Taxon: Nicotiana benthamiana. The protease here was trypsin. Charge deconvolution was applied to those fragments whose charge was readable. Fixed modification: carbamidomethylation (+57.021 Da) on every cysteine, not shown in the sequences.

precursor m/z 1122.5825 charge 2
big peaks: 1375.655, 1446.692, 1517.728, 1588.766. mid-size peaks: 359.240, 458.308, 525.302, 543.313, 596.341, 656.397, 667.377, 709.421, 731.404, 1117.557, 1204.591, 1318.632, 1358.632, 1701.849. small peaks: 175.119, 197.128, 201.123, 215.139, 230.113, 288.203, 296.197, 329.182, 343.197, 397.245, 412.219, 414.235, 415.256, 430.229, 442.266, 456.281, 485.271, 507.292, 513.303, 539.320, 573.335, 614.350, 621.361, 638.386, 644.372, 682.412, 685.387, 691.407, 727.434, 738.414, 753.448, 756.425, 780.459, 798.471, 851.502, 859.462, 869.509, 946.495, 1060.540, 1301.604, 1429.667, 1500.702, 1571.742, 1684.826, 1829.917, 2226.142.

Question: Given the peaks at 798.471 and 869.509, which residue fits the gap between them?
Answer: The interval measures 71.038 and matches alanine (A), residue mass 71.037.

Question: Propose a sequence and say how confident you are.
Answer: ITVTQLAAAGNSGNSQSADVALR
Assignment confidence: 0.99

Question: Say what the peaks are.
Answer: 1375.655: y14 | 1446.692: y15 | 1517.728: y16 | 1588.766: y17 | 1204.591: y12 | 1318.632: y13 | 1701.849: y18 | 1117.557: y11 | 359.240: y3 | 525.302: b5-H2O | 543.313: b5 | 458.308: y4 | 731.404: y7 | 656.397: b6 | 1358.632: y14-NH3 | 709.421: b7-H2O | 175.119: y1 | 638.386: b6-H2O | 296.197: b3-H2O | 727.434: b7 | 946.495: y9 | 780.459: b8-H2O | 798.471: b8 | 573.335: y5 | 1500.702: y16-NH3 | 1429.667: y15-NH3 | 1571.742: y17-NH3 | 288.203: y2 | 230.113: TQ internal | 343.197: TQL internal | 869.509: b9 | 851.502: b9-H2O | 397.245: b4-H2O | 644.372: y6 | 415.256: b4 | 859.462: y8 | 1060.540: y10 | 414.235: TQLA internal | 201.123: TV internal | 197.128: b2-H2O | 215.139: b2 | 430.229: TVTQ internal | 1829.917: y19 | 329.182: VTQ internal | 442.266: VTQL internal | 1301.604: y13-NH3 | 1684.826: y18-NH3